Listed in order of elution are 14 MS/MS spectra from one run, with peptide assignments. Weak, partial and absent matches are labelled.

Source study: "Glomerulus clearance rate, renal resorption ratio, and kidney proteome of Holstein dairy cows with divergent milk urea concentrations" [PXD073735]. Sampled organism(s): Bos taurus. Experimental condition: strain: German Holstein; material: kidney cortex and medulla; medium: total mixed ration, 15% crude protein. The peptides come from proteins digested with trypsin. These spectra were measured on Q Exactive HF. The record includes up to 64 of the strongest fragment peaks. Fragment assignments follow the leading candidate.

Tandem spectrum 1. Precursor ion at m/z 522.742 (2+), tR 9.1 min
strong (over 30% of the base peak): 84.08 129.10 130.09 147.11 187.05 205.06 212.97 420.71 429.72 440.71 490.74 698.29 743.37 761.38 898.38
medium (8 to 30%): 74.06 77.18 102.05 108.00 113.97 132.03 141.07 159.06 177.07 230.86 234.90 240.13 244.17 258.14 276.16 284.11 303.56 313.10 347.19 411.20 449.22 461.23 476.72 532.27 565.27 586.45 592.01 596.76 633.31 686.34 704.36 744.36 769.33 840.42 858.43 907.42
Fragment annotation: nothing assigned
Plausible peptides: no peptide assigned

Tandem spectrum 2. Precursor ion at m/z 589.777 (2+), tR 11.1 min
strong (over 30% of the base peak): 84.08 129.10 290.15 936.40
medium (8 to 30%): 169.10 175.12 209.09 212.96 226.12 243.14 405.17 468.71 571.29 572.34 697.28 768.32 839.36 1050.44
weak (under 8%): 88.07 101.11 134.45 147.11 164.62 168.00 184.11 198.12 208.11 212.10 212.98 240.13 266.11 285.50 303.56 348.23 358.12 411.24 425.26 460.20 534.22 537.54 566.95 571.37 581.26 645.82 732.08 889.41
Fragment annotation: 175.12 y1 +R, 290.15 y2 +D, 405.17 y3 +N[+0.9840], 534.22 y4 +E, 697.28 y5 +Y, 768.32 y6 +A, 839.36 y7 +A, 936.40 y8 +P, 468.71 y8^2, 1050.44 y9 +N, 243.14 b2 +KN, 411.24 b4 +PA, 889.41 b8, 226.12 b2-17, 101.11 a1, 581.26 precursor-17^2, 169.10 internal-PA, 184.11 internal-NP-28, 212.10 internal-NP, 240.13 internal-PAA, 84.08 immonium K-17
Plausible peptides:
#1 KNPAAYEN[+0.9840]DR (confidence 0.99)
Order taken from the database: none

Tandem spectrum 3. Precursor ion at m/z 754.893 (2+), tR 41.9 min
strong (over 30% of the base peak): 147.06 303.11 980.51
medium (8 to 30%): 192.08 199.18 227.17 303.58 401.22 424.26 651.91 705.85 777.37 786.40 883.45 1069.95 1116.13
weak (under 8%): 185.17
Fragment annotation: 786.40 y7, 883.45 y8 +P, 980.51 y9 +P, 227.17 b2 +IL, 401.22 b3 +C[+71.0371], 199.18 a2, 303.11 internal-C[+71.0371]Q
Plausible peptides:
#1 ILC[+71.0371]QPPPEIQN[+0.9840]GK (confidence 0.75)
#2 ILC[+71.0371]QPPPEIQ[+0.9840]NGK (confidence 0.15)
The peaks do not settle the modification site.
Protein match: Membrane cofactor protein (CD46, Q6VE48)

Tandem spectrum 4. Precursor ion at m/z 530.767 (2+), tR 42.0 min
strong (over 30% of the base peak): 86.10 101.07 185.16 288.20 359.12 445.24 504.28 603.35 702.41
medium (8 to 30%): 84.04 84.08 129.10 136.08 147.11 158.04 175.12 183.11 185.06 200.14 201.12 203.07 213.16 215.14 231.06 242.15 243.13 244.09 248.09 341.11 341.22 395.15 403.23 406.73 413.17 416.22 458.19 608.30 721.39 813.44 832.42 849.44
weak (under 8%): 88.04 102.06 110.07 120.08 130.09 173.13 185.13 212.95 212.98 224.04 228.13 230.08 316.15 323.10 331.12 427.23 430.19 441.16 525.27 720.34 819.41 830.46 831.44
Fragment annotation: 175.12 y1 +R, 288.20 y2 +L, 403.23 y3 +D, 504.28 y4 +T, 603.35 y5 +V, 702.41 y6 +V, 231.06 b2 +N[+0.9840]D, 359.12 b3 +Q, 458.19 b4 +V, 813.44 y7-17, 406.73 y7-18^2, 341.11 b3-18, 441.16 b4-17, 88.04 a1, 203.07 a2, 331.12 a3, 430.19 a4, 173.13 internal-VT-28, 183.11 internal-VT-18, 200.14 internal-QV-28, 201.12 internal-VT, 228.13 internal-QV, 244.09 internal-DQ, 316.15 internal-VTD, 84.04 immonium Q-17, 86.10 immonium L/I, 101.07 immonium Q
Plausible peptides:
#1 N[+0.9840]DQVVTDLR (confidence 0.90)
Protein match: Argininosuccinate lyase (ASL, Q3SZJ0)
Order taken from the database: N1-D2

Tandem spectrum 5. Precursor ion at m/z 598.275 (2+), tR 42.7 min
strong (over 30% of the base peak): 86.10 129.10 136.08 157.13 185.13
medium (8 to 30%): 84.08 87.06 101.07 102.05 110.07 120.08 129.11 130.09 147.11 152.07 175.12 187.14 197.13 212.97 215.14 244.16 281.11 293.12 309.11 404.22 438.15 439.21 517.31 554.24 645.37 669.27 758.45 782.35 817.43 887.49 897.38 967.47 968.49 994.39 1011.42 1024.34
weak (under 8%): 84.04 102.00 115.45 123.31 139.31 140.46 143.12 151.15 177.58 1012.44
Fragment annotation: 147.11 y1 +K, 439.21 y3 +YE, 554.24 y4 +D, 669.27 y5 +D, 782.35 y6 +L, 897.38 y7 +D, 1011.42 y8 +N, 185.13 b2 +AL, 129.10 y1-18, 130.09 y1-17, 994.39 y8-17, 157.13 a2, 84.04 immonium E-18, 84.08 immonium K-17, 86.10 immonium L/I, 87.06 immonium N, 102.05 immonium E, 136.08 immonium Y
Plausible peptides:
#1 ALNDLDDYEK (confidence 0.99)
Protein match: Tubulin tyrosine ligase like 12 (TTLL12, Q08E58)
Order taken from the database: A1-L2, Y8-E9

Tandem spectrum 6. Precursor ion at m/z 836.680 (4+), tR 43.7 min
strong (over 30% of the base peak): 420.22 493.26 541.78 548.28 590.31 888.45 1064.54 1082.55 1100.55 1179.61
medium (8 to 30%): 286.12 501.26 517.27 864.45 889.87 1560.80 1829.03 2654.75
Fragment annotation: 888.45 y8, 493.26 y9^2 +P, 1082.55 y10 +P, 541.78 y10^2, 1179.61 y11 +P, 590.31 y11^2, 1100.55 b10, 1064.54 y10-18, 420.22 internal-QPPP, 517.27 internal-PPPPQ, 548.28 internal-PPPQQ
Plausible peptides:
#1 APQQQPPPQQPPPPQPPPQQPPPPPTYSPAR picked at isotope +1 (confidence 0.35)
#2 APQQQPPPQQPPPPQPPPQ[+0.9840]QPPPPPTYSPAR (confidence 0.10)
#3 APQQQPPPQQPPPPQPPPQQ[+0.9840]PPPPPTYSPAR (confidence 0.10)
The extra dalton could be deamidation or an isotope peak.

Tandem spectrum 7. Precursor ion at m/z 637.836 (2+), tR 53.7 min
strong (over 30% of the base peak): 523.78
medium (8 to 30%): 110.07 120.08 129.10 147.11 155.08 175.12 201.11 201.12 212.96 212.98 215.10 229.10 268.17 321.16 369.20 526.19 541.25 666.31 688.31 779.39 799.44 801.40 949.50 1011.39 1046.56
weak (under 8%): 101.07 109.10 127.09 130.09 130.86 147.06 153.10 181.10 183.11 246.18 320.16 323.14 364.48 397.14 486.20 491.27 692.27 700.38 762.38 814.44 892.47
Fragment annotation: 147.11 y1 +K, 246.18 y2 +V, 666.31 y5 +M[+31.9898]EQ, 779.39 y6 +I, 892.47 y7 +L, 949.50 y8 +G, 1046.56 y9 +P, 523.78 y9^2, 129.10 y1-18, 130.09 y1-17, 762.38 y6-17, 201.12 a2, 268.17 internal-PGL, 101.07 immonium Q
Plausible peptides:
#1 LDPGLIM[+31.9898]EQVK (confidence 0.85)
Protein match: Mitochondrial import inner membrane translocase subunit (TIMM13, A1A4M0)
Order taken from the database: L1-D2, M7-Q9

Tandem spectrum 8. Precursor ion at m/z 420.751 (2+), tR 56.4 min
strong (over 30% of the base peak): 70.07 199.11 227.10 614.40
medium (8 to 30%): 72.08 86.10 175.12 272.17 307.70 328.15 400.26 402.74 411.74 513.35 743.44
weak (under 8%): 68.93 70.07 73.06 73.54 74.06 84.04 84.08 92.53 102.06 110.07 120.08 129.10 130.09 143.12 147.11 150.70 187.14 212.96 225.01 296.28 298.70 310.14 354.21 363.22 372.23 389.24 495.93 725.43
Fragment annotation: 175.12 y1 +R, 272.17 y2 +P, 400.26 y3 +K, 513.35 y4 +L, 614.40 y5 +T, 307.70 y5^2, 743.44 y6 +E, 372.23 y6^2, 227.10 b2 +PE, 328.15 b3 +T, 298.70 y5-18^2, 725.43 y6-18, 363.22 y6-18^2, 310.14 b3-18, 199.11 a2, 411.74 precursor-18^2, 70.07 immonium P, 74.06 immonium T, 84.04 immonium E-18, 84.08 immonium K-17, 86.10 immonium L/I, 102.06 immonium E
Plausible peptides:
#1 PETLKPR (confidence 0.99)
Protein match: Cytoplasmic aconitate hydratase (ACO1, Q0VCU1)
Order taken from the database: none

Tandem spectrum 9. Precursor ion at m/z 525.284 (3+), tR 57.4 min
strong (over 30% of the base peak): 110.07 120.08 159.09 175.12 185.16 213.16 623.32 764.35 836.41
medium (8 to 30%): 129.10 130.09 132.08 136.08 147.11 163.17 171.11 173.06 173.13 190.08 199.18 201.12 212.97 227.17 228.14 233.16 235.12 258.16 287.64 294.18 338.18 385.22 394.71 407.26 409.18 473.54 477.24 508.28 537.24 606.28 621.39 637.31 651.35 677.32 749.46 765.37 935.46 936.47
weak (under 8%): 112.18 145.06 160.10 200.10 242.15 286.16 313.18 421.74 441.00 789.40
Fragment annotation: 175.12 y1 +R, 477.24 y4 +SQS, 606.28 y5 +E, 677.32 y6 +A, 764.35 y7 +S, 227.17 b2 +LL, 199.18 a2
Plausible peptides:
#1 LLNLQNLSAESQSR picked at isotope +1 (confidence 0.90)
Protein match: ATP-dependent RNA helicase SUPV3L1, mitochondrial (SUPV3L1, A0AAF6DLT1)
Order taken from the database: N3-L7, S11-S13

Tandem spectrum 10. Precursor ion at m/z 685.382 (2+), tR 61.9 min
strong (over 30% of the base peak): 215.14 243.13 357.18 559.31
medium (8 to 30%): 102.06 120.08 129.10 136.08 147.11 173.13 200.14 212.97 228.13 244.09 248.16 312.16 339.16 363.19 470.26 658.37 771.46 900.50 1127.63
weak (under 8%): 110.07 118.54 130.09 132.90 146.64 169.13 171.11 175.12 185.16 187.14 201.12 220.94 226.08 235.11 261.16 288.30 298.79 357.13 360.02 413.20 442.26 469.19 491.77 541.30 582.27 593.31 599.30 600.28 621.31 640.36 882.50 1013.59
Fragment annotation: 147.11 y1 +K, 248.16 y2 +T, 363.19 y3 +N[+0.9840], 559.31 y5 +PV, 658.37 y6 +V, 771.46 y7 +L, 900.50 y8 +E, 1013.59 y9 +L, 1127.63 y10 +N, 243.13 b2 +IE, 357.18 b3 +N, 470.26 b4 +L, 599.30 b5 +E, 129.10 y1-18, 130.09 y1-17, 541.30 y5-18, 640.36 y6-18, 882.50 y8-18, 339.16 b3-18, 582.27 b5-17, 215.14 a2, 442.26 a4, 200.14 internal-NL-28, 226.08 internal-EN-18, 228.13 internal-NL, 244.09 internal-EN, 312.16 internal-PVN[+0.9840], 413.20 internal-PVN[+0.9840]T, 102.06 immonium E
Plausible peptides:
#1 IENLELVPVN[+0.9840]TK (confidence 0.99)
Protein match: Villin-1 (VIL1, Q3SZP7)
Order taken from the database: I1-E2, P8-V9

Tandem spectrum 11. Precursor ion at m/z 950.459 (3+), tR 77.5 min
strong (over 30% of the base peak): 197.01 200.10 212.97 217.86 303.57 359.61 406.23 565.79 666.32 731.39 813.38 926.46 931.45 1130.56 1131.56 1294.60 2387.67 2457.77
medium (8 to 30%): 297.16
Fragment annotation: 406.23 y4, 666.32 y6 +ME, 813.38 y7 +F, 926.46 y8 +L, 731.39 b6, 931.45 b8 +EA, 1130.56 b10 +QA, 565.79 b10^2, 200.10 internal-AQ, 1131.56 b10 13C
Plausible peptides:
#1 RAVEFQEAQAYAEDNSLLFMETSAK picked at isotope +1 (confidence 0.85)
Protein match: Ras-related protein Rab-5C (RAB5C, Q58DS9)
Order taken from the database: R1-Q6, E7-A8, Q9-A10, Y11-L17, M20-E21, T22-K25

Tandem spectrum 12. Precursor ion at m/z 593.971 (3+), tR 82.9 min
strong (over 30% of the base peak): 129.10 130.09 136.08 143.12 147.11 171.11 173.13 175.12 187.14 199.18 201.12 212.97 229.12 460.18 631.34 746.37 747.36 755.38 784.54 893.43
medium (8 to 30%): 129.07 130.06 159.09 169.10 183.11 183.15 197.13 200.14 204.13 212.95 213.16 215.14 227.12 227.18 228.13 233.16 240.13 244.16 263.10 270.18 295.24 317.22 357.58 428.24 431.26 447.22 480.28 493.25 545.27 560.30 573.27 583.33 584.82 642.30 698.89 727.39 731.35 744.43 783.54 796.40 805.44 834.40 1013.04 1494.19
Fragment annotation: 147.11 y1 +K, 204.13 y2 +G, 317.22 y3 +L, 431.26 y4 +N, 560.30 y5 +E, 631.34 y6 +A, 746.37 y7 +D, 893.43 y8 +F, 447.22 y8^2, 460.18 b4, 573.27 b5 +I, 129.10 y1-18, 130.09 y1-17, 545.27 a5
Plausible peptides:
#1 C[+71.0371]GVEILSLFDAENLGK picked at isotope +1 (confidence 0.99)
Protein match: Long-chain-fatty-acid--CoA ligase (ACSL5, A0AAA9U1A1)
Order taken from the database: C1-E4, L6-L8

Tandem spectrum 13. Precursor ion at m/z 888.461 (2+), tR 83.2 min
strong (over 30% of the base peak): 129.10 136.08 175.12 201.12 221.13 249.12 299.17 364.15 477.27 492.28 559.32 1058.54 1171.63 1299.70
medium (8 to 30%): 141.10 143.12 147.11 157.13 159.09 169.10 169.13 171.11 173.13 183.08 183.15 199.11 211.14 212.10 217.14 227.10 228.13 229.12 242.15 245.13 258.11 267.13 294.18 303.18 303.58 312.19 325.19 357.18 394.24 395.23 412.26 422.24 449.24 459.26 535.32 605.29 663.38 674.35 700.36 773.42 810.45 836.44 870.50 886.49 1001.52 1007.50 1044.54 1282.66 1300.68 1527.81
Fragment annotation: 175.12 y1 +R, 303.18 y2 +Q, 559.32 y4 +E[+14.0157]I, 674.35 y5 +D, 773.42 y6 +V, 886.49 y7 +I, 1001.52 y8 +D, 1058.54 y9 +G, 1171.63 y10 +L, 1299.70 y11 +Q, 1527.81 y13 +DI, 249.12 b2 +TF, 364.15 b3 +D, 605.29 b5 +IQ, 1282.66 y11-17, 700.36 b6-18, 221.13 a2, 143.12 internal-LG-28, 171.11 internal-LG, 201.12 internal-DI-28, 229.12 internal-DI, 242.15 internal-IQ, 299.17 internal-QLG, 357.18 internal-DIQ, 412.26 internal-IQLG
Plausible peptides:
#1 TFDIQLGDIVDE[+14.0157]IQR (confidence 0.85)
Protein match: Peroxisomal bifunctional enzyme (EHHADH, A0AAA9SND8)
Order taken from the database: T1-F2, E12-I13

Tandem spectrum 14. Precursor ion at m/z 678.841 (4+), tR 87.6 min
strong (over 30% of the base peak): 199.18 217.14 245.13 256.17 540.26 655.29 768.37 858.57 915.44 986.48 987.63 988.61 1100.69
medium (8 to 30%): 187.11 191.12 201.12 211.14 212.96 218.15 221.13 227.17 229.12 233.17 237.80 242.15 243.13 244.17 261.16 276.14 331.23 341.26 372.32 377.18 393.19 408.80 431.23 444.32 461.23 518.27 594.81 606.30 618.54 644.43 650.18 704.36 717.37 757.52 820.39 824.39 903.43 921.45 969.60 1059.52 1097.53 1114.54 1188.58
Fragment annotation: 393.19 y3 +MSR, 540.26 y4 +F, 655.29 y5 +D, 768.37 y6 +I, 915.44 y7 +F, 986.48 y8 +A, 1114.54 y9 +Q, 245.13 b2 +IM, 431.23 b4 +SV, 717.37 b14-17^2, 217.14 a2, 377.18 internal-TFQ, 606.30 internal-PNHSGL
Plausible peptides:
#1 IMSVVDPNHSGLVTFQAFIDFMSR picked at isotope +1 (confidence 0.85)
Protein match: Alpha-actinin-4 (ACTN4, A5D7D1)
Order taken from the database: I1-M2, S3-V4, V5-F15, M22-R24